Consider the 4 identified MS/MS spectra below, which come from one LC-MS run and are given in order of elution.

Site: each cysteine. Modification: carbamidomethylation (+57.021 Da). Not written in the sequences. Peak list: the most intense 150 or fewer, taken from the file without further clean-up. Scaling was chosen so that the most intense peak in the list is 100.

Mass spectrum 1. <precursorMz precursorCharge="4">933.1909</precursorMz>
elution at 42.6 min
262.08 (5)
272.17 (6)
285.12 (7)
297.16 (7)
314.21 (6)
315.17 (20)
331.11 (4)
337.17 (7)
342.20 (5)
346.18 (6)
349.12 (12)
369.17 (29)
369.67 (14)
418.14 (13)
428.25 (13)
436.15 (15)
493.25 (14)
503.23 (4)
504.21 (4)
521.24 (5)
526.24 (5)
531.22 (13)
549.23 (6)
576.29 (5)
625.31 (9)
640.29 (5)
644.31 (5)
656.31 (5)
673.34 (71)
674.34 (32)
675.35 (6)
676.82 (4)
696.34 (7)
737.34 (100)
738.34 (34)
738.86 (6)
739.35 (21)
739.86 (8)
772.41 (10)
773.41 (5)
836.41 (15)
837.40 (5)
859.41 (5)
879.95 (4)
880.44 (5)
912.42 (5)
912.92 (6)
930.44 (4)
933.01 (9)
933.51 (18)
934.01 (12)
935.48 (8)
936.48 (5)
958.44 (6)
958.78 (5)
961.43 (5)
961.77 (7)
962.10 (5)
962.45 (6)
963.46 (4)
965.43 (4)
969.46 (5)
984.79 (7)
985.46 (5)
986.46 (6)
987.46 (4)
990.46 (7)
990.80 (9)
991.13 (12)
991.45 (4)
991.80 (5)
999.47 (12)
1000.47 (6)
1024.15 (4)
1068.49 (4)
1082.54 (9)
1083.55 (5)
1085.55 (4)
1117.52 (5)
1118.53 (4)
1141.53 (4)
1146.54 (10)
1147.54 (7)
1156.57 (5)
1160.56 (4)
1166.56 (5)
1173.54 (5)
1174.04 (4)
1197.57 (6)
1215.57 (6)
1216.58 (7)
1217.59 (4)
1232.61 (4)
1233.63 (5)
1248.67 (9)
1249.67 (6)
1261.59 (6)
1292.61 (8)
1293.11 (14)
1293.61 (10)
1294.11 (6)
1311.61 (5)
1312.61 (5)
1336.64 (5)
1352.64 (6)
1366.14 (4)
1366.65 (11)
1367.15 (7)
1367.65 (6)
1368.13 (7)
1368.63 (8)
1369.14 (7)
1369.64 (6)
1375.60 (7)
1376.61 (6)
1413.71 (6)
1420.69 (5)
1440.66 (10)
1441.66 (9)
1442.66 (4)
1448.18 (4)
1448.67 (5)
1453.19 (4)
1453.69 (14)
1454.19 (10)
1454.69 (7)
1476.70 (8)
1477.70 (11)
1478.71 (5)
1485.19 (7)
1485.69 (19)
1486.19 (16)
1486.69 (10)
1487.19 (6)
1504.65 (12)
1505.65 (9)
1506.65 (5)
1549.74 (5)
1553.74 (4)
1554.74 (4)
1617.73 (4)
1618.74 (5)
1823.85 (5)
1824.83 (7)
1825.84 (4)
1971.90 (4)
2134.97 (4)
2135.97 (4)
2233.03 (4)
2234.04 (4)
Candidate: SM[Oxidation]NSIIVPHGSFVAYAGLDHIENDFYVPM[Oxidation]FGNR
Assignment confidence: near certain, 99%
Explained intensity: 65%
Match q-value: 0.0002
From protein: 5-formaminoimidazole-4-carboxamide-1-(beta)-D-ribofuranosyl 5'-monophosphate synthetase (purP, O27269)
What each peak is: 285.12 (b3-CH4SO), 297.16 (int. NSI-H2O), 314.21 (int. SII), 315.17 (int. NSI), 331.11 (b3-H2O), 337.17 (y6-CH4SO++), 346.18 (y3), 349.12 (b3), 369.17 (y6++), 369.67 (y6++ M+1), 418.14 (b4-H2O), 428.25 (int. NSII), 436.15 (b4), 493.25 (y4), 521.24 (a5), 526.24 (int. PHGSF), 531.22 (b5-H2O), 549.23 (b5), 576.29 (y5-CH4SO), 625.31 (int. PHGSFV), 640.29 (y5), 644.31 (b6-H2O), 673.34 (y6-CH4SO), 674.34 (y6-CH4SO M+1), 675.35 (y6-CH4SO M+2), 737.34 (y6), 738.34 (y6 M+1), 772.41 (y7-CH4SO), 773.41 (y7-CH4SO M+1), 836.41 (y7), 912.42 (y24+++), 935.48 (y8-CH4SO), 936.48 (y8-CH4SO M+1), 990.46 (y26+++), 990.80 (y26+++ M+1), 991.13 (y26+++ M+2), 999.47 (y8), 1000.47 (y8 M+1), 1082.54 (y9-CH4SO), 1083.55 (y9-CH4SO M+1), 1146.54 (y9), 1147.54 (y9 M+1), 1197.57 (y10-CH4SO), 1292.61 (b24++), 1293.11 (b24++ M+1), 1293.61 (b24++ M+2), 1294.11 (b24++ M+3), 1311.61 (y11-CH4SO), 1312.61 (y11-CH4SO M+1), 1366.14 (b25++), 1366.65 (b25++ M+1), 1367.15 (b25++ M+2), 1367.65 (b25++ M+3), 1375.60 (y11), 1376.61 (y11 M+1), 1440.66 (y12-CH4SO), 1441.66 (y12-CH4SO M+1), 1442.66 (y12-CH4SO M+2), 1453.19 (y26-CH4SO++), 1453.69 (y26-CH4SO++ M+1), 1454.19 (y26-CH4SO++ M+2), 1454.69 (y26-CH4SO++ M+3), 1485.19 (y26++), 1485.69 (y26++ M+1), 1486.19 (y26++ M+2), 1486.69 (y26++ M+3), 1504.65 (y12), 1505.65 (y12 M+1), 1506.65 (y12 M+2), 1553.74 (y13-CH4SO), 1554.74 (y13-CH4SO M+1), 1617.73 (y13), 1618.74 (y13 M+1)

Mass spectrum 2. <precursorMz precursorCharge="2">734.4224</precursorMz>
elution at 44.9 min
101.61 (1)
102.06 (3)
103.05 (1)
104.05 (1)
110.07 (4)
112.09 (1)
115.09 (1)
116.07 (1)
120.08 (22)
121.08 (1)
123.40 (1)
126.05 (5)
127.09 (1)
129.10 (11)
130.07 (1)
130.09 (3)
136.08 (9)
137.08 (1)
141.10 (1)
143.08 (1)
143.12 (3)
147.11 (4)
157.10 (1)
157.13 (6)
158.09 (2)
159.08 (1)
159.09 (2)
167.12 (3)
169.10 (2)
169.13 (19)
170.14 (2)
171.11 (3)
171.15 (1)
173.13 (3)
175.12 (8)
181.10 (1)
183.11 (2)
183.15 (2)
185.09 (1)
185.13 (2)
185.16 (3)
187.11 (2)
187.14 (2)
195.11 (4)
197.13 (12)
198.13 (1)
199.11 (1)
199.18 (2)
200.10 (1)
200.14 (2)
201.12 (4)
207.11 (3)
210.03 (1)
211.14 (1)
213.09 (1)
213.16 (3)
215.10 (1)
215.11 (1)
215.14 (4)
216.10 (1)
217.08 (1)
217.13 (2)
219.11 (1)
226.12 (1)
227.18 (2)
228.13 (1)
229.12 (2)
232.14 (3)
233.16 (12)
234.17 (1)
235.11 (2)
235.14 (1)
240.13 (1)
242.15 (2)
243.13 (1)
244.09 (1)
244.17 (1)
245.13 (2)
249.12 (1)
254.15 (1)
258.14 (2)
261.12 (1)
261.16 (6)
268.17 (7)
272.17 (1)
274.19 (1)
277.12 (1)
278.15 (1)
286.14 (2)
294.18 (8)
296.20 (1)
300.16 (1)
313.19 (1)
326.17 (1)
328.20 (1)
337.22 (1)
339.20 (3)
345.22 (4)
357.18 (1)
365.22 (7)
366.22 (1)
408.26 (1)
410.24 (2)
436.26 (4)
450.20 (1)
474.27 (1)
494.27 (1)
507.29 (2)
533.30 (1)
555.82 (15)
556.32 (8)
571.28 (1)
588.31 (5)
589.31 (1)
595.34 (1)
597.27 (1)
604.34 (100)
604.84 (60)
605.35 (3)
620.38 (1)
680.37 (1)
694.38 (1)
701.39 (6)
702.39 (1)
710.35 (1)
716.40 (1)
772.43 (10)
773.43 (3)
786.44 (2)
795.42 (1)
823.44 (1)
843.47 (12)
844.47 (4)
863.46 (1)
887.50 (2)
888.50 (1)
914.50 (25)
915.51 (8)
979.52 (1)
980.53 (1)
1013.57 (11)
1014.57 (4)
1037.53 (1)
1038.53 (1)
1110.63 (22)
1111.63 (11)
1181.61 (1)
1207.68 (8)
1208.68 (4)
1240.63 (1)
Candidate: LFPPVAAALNEIGR
Assignment confidence: near certain, 99%
Explained intensity: 79%
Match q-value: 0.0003
From protein: Anaerobic nitric oxide reductase flavorubredoxin NorV (norV, L7VTC7)
What each peak is: 102.06 (E immonium), 112.09 (R-NH3 immonium), 115.09 (int. AA-CO), 120.08 (F immonium), 121.08 (F immonium M+1), 143.08 (int. AA), 143.12 (int. VA-CO), 157.13 (int. AL-CO), 158.09 (y1-NH3), 167.12 (int. PP-CO), 169.13 (int. PV-CO), 170.14 (int. PV-CO M+1), 171.11 (int. VA), 175.12 (y1), 185.13 (int. AL), 195.11 (int. PP), 197.13 (int. PV), 198.13 (int. PV M+1), 200.14 (int. LN-CO), 215.11 (y2-NH3), 215.14 (int. EI-CO), 216.10 (int. NE-CO), 217.13 (int. FP-CO), 228.13 (int. LN), 232.14 (y2), 233.16 (a2), 234.17 (a2 M+1), 242.15 (int. VAA), 243.13 (int. EI), 244.09 (int. NE), 245.13 (int. FP), 261.16 (b2), 268.17 (int. PVA), 294.18 (int. PPV), 300.16 (int. EIG), 313.19 (int. VAAA), 328.20 (y3-NH3), 339.20 (int. PVAA), 345.22 (y3), 357.18 (int. LNE), 365.22 (int. PPVA), 366.22 (int. PPVA M+1), 410.24 (int. PVAAA), 436.26 (int. PPVAA), 474.27 (y4), 507.29 (y10++), 555.82 (y11++), 556.32 (y11++ M+1), 571.28 (y5-NH3), 588.31 (y5), 589.31 (y5 M+1), 595.34 (y12-H2O++), 604.34 (y12++), 604.84 (y12++ M+1), 605.35 (y12++ M+2), 701.39 (y6), 702.39 (y6 M+1), 772.43 (y7), 773.43 (y7 M+1), 843.47 (y8), 844.47 (y8 M+1), 914.50 (y9), 915.51 (y9 M+1), 1013.57 (y10), 1014.57 (y10 M+1), 1110.63 (y11), 1111.63 (y11 M+1), 1207.68 (y12), 1208.68 (y12 M+1)

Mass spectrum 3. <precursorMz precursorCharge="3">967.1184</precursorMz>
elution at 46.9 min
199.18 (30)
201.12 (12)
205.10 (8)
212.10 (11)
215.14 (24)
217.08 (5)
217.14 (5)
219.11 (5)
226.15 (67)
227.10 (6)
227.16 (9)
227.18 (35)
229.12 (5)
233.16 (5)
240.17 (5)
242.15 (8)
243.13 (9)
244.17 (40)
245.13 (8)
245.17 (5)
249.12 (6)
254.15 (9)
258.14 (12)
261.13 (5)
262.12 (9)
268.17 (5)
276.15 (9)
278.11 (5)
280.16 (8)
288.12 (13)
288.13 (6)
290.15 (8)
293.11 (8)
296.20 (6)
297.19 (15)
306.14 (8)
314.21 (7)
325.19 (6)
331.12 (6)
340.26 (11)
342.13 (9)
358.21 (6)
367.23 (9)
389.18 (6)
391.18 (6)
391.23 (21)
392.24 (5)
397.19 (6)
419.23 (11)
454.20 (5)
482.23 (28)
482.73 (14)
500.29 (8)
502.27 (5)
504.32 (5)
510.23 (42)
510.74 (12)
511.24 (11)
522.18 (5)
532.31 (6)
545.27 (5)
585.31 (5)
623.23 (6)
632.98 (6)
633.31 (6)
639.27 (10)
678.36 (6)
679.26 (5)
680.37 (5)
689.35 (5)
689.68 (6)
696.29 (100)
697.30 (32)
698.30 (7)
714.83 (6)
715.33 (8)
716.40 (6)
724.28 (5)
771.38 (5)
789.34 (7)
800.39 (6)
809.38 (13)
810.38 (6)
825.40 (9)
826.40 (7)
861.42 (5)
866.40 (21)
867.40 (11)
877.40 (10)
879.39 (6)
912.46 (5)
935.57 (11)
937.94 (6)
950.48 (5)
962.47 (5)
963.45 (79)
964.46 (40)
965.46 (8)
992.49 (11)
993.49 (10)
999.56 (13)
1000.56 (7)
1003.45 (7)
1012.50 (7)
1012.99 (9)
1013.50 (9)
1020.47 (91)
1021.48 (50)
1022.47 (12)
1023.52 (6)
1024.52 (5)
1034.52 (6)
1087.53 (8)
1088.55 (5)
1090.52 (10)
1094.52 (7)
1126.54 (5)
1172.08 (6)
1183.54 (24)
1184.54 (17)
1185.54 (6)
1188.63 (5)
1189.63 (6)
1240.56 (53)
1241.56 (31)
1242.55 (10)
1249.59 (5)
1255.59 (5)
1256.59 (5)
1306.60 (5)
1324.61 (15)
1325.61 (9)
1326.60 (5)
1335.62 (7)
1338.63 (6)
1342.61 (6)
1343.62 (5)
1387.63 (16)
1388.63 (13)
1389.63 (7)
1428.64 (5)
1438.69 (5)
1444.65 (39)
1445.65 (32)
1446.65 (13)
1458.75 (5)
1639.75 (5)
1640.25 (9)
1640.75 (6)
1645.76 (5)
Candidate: ILSAFTTGGDYESIGFGYGPGIGEGYDR
Assignment confidence: near certain, 99%
Explained intensity: 62%
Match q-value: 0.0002
From protein: Fatty acid/phospholipid synthesis protein PlsX (plsX1, B5Y749)
What each peak is: 199.18 (a2), 201.12 (int. LS), 205.10 (int. GF), 212.10 (int. GPG), 217.08 (int. ES), 219.11 (int. AF), 227.18 (b2), 249.12 (int. FT), 258.14 (int. SIG), 262.12 (int. GFG), 268.17 (int. PGI), 278.11 (int. GYG), 288.13 (int. SAF-H2O), 290.15 (y2), 293.11 (int. YE), 296.20 (b3-H2O), 306.14 (int. SAF), 314.21 (b3), 325.19 (int. GPGI), 331.12 (int. TGGD), 367.23 (b4-H2O), 419.23 (int. LSAF), 482.23 (y9++), 482.73 (y9++ M+1), 504.32 (a5), 510.23 (y4), 510.74 (y10++), 511.24 (y4 M+1), 532.31 (b5), 639.27 (y5), 679.26 (y6-NH3), 696.29 (y6), 697.30 (y6 M+1), 698.30 (y6 M+2), 716.40 (b7-H2O), 809.38 (y7), 810.38 (y7 M+1), 866.40 (y8), 867.40 (y8 M+1), 963.45 (y9), 964.46 (y9 M+1), 965.46 (y9 M+2), 1003.45 (y10-NH3), 1020.47 (y10), 1021.48 (y10 M+1), 1022.47 (y10 M+2), 1126.54 (b11), 1183.54 (y11), 1184.54 (y11 M+1), 1185.54 (y11 M+2), 1240.56 (y12), 1241.56 (y12 M+1), 1242.55 (y12 M+2), 1255.59 (b12), 1256.59 (b12 M+1), 1324.61 (b13-H2O), 1325.61 (b13-H2O M+1), 1342.61 (b13), 1343.62 (b13 M+1), 1387.63 (y13), 1388.63 (y13 M+1), 1389.63 (y13 M+2), 1444.65 (y14), 1445.65 (y14 M+1), 1446.65 (y14 M+2)
Probable second peptide in the scan: IGEHPDVMLPVMVCQDGFITSHAIENIELVEDEK/4 at m/z 966.97, with 276.15 (y2), 391.18 (y3), 861.42 (y7), 992.49 (b9), 1088.55 (y9)

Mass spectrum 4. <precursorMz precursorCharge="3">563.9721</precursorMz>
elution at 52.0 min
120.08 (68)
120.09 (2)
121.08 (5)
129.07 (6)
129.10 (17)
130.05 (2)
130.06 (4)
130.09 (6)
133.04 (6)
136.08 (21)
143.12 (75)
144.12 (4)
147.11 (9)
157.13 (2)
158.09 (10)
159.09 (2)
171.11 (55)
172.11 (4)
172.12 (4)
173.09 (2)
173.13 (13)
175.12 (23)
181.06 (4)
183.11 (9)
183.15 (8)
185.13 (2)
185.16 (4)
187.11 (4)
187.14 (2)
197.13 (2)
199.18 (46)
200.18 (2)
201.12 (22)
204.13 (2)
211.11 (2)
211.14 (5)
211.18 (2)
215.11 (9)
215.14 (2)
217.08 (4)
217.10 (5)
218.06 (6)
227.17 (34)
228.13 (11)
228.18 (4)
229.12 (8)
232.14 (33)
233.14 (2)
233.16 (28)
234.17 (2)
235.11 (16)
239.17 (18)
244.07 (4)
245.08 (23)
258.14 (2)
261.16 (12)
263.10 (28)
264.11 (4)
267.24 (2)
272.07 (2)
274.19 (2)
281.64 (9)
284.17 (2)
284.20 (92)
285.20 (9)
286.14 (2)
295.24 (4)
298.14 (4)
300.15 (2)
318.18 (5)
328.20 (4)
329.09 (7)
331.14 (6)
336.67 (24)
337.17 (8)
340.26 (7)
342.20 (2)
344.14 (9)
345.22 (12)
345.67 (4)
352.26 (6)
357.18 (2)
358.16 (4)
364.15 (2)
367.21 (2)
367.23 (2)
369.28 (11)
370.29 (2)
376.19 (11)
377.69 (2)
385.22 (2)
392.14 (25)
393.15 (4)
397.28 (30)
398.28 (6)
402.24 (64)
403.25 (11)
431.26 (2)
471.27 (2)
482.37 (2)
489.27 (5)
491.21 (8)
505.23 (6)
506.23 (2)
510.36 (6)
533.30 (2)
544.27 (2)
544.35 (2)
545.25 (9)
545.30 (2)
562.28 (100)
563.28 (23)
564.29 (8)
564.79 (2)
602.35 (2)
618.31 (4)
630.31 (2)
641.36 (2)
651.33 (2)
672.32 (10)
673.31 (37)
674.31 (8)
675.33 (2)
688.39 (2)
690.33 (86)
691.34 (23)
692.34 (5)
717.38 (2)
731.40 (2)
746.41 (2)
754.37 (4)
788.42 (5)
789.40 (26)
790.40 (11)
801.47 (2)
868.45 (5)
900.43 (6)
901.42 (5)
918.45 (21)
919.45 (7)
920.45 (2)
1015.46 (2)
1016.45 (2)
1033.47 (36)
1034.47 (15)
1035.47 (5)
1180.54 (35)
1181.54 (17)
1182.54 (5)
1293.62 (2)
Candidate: GILLIFDEVQCGLGR
Assignment confidence: near certain, 99%
Explained intensity: 82%
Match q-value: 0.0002
What each peak is: 120.08 (F immonium), 121.08 (F immonium M+1), 133.04 (C(cam) immonium), 143.12 (a2), 144.12 (a2 M+1), 158.09 (y1-NH3), 171.11 (b2), 172.12 (b2 M+1), 175.12 (y1), 199.18 (int. IL-CO), 200.18 (int. IL-CO M+1), 201.12 (int. EV-CO), 211.11 (int. EV-H2O), 215.11 (y2-NH3), 217.08 (int. DE-CO), 218.06 (int. CG), 227.17 (int. IL), 228.13 (int. VQ), 228.18 (int. IL M+1), 229.12 (int. EV), 232.14 (y2), 233.14 (y2 M+1), 233.16 (int. IF-CO), 234.17 (int. IF-CO M+1), 235.11 (int. FD-CO), 245.08 (int. DE), 261.16 (int. IF), 263.10 (int. FD), 264.11 (int. FD M+1), 281.64 (y5++), 284.20 (b3), 285.20 (b3 M+1), 328.20 (y3-NH3), 331.14 (int. CGL), 340.26 (int. ILL), 344.14 (int. DEV), 345.22 (y3), 345.67 (y6++), 357.18 (int. EVQ), 369.28 (a4), 370.29 (a4 M+1), 376.19 (int. IFD), 385.22 (y4-NH3), 392.14 (int. FDE), 393.15 (int. FDE M+1), 397.28 (b4), 398.28 (b4 M+1), 402.24 (y4), 403.25 (y4 M+1), 482.37 (a5), 489.27 (int. LIFD), 491.21 (int. FDEV), 505.23 (int. IFDE), 506.23 (int. IFDE M+1), 510.36 (b5), 545.25 (y5-NH3), 562.28 (y5), 563.28 (y5 M+1), 564.29 (y5 M+2), 673.31 (y6-NH3), 674.31 (y6-NH3 M+1), 690.33 (y6), 691.34 (y6 M+1), 692.34 (y6 M+2), 789.40 (y7), 790.40 (y7 M+1), 900.43 (y8-H2O), 901.42 (y8-NH3), 918.45 (y8), 919.45 (y8 M+1), 920.45 (y8 M+2), 1015.46 (y9-H2O), 1016.45 (y9-NH3), 1033.47 (y9), 1034.47 (y9 M+1), 1035.47 (y9 M+2), 1180.54 (y10), 1181.54 (y10 M+1), 1182.54 (y10 M+2), 1293.62 (y11)

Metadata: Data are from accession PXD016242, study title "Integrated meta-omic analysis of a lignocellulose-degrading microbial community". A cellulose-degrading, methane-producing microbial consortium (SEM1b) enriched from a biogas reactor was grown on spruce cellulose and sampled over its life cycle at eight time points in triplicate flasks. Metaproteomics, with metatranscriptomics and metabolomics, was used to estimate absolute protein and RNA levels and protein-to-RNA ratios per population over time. Sample conditions: organism: SEM1b microbial consortium (Ruminiclostridium thermocellum, Coprothermobacter proteolyticus, Methanothermobacter thermautotrophicus and others); material: cells from culture; medium: spruce cellulose medium; time: 18 h. Protease for the digest: trypsin. The spectra come from Q Exactive, and fragmentation was by HCD.